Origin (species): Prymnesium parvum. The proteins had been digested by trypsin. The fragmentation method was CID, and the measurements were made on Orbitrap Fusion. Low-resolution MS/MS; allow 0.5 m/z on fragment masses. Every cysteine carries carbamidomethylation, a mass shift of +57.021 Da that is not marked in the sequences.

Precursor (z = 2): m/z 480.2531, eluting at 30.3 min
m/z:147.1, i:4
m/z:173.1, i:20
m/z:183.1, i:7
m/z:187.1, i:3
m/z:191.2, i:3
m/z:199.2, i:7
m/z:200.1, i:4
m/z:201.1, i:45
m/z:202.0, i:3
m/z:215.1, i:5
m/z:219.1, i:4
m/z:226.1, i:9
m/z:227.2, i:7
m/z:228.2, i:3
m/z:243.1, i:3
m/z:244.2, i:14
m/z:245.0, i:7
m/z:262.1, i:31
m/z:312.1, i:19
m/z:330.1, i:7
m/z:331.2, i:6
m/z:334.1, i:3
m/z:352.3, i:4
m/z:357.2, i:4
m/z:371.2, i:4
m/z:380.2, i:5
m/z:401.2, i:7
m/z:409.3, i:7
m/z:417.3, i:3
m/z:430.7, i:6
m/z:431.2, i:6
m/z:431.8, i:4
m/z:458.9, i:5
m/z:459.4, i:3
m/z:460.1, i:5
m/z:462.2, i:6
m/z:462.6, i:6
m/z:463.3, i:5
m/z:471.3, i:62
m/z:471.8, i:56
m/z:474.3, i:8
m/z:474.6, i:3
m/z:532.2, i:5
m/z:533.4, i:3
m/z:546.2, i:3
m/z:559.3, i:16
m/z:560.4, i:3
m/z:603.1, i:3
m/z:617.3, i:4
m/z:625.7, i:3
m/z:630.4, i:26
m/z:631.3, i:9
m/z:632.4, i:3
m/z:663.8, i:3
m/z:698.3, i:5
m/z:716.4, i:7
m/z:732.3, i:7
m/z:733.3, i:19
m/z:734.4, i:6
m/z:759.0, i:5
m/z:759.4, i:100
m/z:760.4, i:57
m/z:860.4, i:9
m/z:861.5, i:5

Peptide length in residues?
9 residues long.

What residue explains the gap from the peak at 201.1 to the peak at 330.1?
Observed difference: 129.0. Matching residue: glutamate (E). Residue mass: 129.0.

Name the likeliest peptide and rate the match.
{"VTEASDLPK": "99%"}

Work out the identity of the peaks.
y7 (759.4), prec-H2O++ (471.3), y7 M+1 (760.4), b2 (201.1), y6 (630.4), a2 (173.1), b3-H2O (312.1), y5 (559.3), y2 (244.2), y6 M+1 (631.3), y2-H2O (226.1), y8 (860.4), b2-H2O (183.1), b4 (401.2), b3 (330.1), b7 (716.4), b7-H2O (698.3), y8 M+1 (861.5), y1 (147.1), y3 (357.2), y5 M+1 (560.4)

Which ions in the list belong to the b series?
b2, b3, b4 and b7.

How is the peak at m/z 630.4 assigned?
Peak at m/z 630.4, assigned y6: the last 6 residues (ASDLPK), charge 1+.

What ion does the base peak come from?
At m/z 759.4: y7, corresponding to the last 7 residues (EASDLPK), charge 1+.